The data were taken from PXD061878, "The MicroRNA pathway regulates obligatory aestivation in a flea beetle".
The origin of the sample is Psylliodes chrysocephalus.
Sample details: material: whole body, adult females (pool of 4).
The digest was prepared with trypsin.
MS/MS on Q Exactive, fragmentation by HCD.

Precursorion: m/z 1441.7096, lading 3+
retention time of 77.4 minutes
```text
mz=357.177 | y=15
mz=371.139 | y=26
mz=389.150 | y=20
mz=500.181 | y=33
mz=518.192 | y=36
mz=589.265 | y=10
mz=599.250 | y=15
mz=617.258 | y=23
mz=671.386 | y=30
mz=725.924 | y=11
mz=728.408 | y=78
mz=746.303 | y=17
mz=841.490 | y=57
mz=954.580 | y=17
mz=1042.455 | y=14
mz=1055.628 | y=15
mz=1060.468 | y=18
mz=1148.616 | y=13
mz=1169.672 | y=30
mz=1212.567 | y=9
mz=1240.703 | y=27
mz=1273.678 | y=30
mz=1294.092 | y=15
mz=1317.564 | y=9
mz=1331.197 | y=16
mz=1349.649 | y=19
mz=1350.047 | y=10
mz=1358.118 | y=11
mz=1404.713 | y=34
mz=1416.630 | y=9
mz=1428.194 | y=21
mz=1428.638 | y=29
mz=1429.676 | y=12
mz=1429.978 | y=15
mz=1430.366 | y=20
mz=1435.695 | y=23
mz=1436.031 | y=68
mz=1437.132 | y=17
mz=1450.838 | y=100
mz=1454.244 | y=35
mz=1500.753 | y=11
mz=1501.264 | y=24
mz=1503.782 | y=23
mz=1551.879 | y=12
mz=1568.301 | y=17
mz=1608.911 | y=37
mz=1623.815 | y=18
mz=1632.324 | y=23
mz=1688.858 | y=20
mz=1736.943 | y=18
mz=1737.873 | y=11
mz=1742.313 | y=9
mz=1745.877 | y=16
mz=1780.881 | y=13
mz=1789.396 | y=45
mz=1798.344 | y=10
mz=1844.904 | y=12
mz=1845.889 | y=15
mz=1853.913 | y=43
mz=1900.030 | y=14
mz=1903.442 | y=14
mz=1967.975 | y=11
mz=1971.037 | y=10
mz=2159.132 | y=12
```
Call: EMQEVESNLQEVVFDHLHSTAYQGTPLANTILGPTANIR
Reliability: strong
PTMs: none
Calculated mass: 4322.1277 Da
Intensity explained: 88%
Bonds covered: 28 of 38
From protein: Mitochondrial-processing peptidase subunit beta (PSYICH_LOCUS8300, A0A9P0CSJ0)
Location: 170-208
Taxon: Psylliodes chrysocephalus
Measured neutral mass: 4322.107 Da
Assigned peaks:
```text
mz=357.177 | y=15 | annotation=int QEV
mz=371.139 | y=26 | annotation=b(3)-H2O
mz=389.150 | y=20 | annotation=b(3)
mz=500.181 | y=33 | annotation=b(4)-H2O
mz=518.192 | y=36 | annotation=b(4)
mz=589.265 | y=10 | annotation=a(5)
mz=599.250 | y=15 | annotation=b(5)-H2O
mz=617.258 | y=23 | annotation=b(5)
mz=671.386 | y=30 | annotation=y(6)
mz=725.924 | y=11 | annotation=y(14)++
mz=728.408 | y=78 | annotation=y(7)
mz=746.303 | y=17 | annotation=b(6)
mz=841.490 | y=57 | annotation=y(8)
mz=954.580 | y=17 | annotation=y(9)
mz=1042.455 | y=14 | annotation=b(9)-H2O
mz=1055.628 | y=15 | annotation=y(10)
mz=1060.468 | y=18 | annotation=b(9)
mz=1148.616 | y=13 | annotation=y(22)++
mz=1169.672 | y=30 | annotation=y(11)
mz=1212.567 | y=9 | annotation=b(21)++
mz=1240.703 | y=27 | annotation=y(12)
mz=1273.678 | y=30 | annotation=y(24)++
mz=1294.092 | y=15 | annotation=b(22)++
mz=1317.564 | y=9 | annotation=b(11)
mz=1331.197 | y=16 | annotation=y(25)++
mz=1349.649 | y=19 | annotation=?
mz=1350.047 | y=10 | annotation=?
mz=1358.118 | y=11 | annotation=b(23)++
mz=1404.713 | y=34 | annotation=y(26)++
mz=1416.630 | y=9 | annotation=b(12)
mz=1428.194 | y=21 | annotation=?
mz=1428.638 | y=29 | annotation=b(25)-NH3++
mz=1429.676 | y=12 | annotation=?
mz=1429.978 | y=15 | annotation=?
mz=1430.366 | y=20 | annotation=?
mz=1435.695 | y=23 | annotation=prec-H2O+++
mz=1436.031 | y=68 | annotation=prec-NH3+++
mz=1437.132 | y=17 | annotation=b(25)++
mz=1450.838 | y=100 | annotation=y(14)
mz=1454.244 | y=35 | annotation=y(27)++
mz=1500.753 | y=11 | annotation=?
mz=1501.264 | y=24 | annotation=?
mz=1503.782 | y=23 | annotation=y(28)++
mz=1551.879 | y=12 | annotation=y(15)
mz=1568.301 | y=17 | annotation=y(29)++
mz=1608.911 | y=37 | annotation=y(16)
mz=1623.815 | y=18 | annotation=y(30)-NH3++
mz=1632.324 | y=23 | annotation=y(30)++
mz=1688.858 | y=20 | annotation=y(31)++
mz=1736.943 | y=18 | annotation=y(17)
mz=1737.873 | y=11 | annotation=?
mz=1742.313 | y=9 | annotation=?
mz=1745.877 | y=16 | annotation=y(32)++
mz=1780.881 | y=13 | annotation=y(33)-NH3++
mz=1789.396 | y=45 | annotation=y(33)++
mz=1798.344 | y=10 | annotation=b(32)++
mz=1844.904 | y=12 | annotation=y(34)-H2O++
mz=1845.889 | y=15 | annotation=?
mz=1853.913 | y=43 | annotation=y(34)++
mz=1900.030 | y=14 | annotation=y(18)
mz=1903.442 | y=14 | annotation=y(35)++
mz=1967.975 | y=11 | annotation=y(36)++
mz=1971.037 | y=10 | annotation=y(19)
mz=2159.132 | y=12 | annotation=y(21)
```